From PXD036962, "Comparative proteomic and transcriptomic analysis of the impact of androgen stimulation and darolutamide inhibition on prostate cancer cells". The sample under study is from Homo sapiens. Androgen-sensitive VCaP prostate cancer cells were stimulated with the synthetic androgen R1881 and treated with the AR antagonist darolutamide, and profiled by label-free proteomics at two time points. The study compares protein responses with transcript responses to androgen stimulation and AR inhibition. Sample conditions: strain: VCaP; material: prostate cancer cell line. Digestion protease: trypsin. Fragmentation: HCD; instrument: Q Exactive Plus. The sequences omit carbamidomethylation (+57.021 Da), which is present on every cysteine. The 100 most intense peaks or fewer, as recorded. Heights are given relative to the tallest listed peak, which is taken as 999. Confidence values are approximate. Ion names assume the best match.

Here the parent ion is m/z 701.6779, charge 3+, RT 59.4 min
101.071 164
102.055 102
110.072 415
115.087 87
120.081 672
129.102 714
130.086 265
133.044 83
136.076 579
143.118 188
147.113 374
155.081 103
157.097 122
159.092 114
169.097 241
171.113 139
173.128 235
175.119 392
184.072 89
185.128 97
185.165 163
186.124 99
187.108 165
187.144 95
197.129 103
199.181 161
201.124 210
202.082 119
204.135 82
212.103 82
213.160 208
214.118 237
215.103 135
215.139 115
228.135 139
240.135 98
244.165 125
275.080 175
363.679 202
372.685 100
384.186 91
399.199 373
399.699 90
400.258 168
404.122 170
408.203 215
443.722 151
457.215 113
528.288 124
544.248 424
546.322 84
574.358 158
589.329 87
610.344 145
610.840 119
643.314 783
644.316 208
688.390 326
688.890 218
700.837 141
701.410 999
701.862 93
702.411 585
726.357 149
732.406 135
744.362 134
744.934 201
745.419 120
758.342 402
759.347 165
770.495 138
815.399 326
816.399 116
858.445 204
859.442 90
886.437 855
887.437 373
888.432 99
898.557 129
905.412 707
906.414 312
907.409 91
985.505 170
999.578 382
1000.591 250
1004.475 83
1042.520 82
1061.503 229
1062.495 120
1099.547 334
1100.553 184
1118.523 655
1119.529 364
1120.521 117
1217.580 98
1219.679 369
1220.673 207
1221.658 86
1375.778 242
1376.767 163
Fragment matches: 886.44 [b10] | 643.31 [b7] | 129.10 [internal GV-CO] | 905.41 [y8] | 120.08 [immonium F] | 1118.52 [y11] | 544.25 [y5] | 758.34 [y7] | 175.12 [y1] | 399.20 [b9-H2O 2+] | 887.44 [b10 iso1] | 1119.53 [y11 iso1] | 1099.55 [b13] | 815.40 [b9] | 906.41 [y8 iso1] | 169.10 [internal VS-H2O] | 214.12 [internal GGV] | 1061.50 [y10] | 408.20 [b9 2+] | 644.32 [b7 iso1] | 858.45 [a10] | 363.68 [b8-H2O 2+] | 143.12 [internal AV-CO] | 1100.55 [b13 iso1] | 985.51 [b11] | 187.11 [internal VS] | 759.35 [y7 iso1] | 443.72 [b10 2+] | 726.36 [b8-H2O] | 171.11 [internal AV] | 228.14 [internal AVG] | 215.10 [internal VD] | 744.36 [b8] | 528.29 [b6] | 157.10 [internal GV] | 202.08 [internal SN] | 816.40 [b9 iso1] | 457.22 [y4] | 372.69 [b8 2+] | 888.43 [b10 iso2] | 1217.58 [y12] | 907.41 [y8 iso2] | 859.44 [a10 iso1] | 399.70 [b9-H2O 2+ iso1] | 184.07 [internal SN-H2O] | 1004.48 [y9] | 1042.52 [b12]
Interpretation: RGTGGVDTAAVGGVFDVSNAD[-18.0106]R, fairly confident, 85%; another sequence or form, doubtful, 15%
PTMs: dehydration on D21
Chemical formula: C87H139N29O32
Error: -1.1 ppm
Backbone bonds with an ion: 13 of 21
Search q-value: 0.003
Organism: Homo sapiens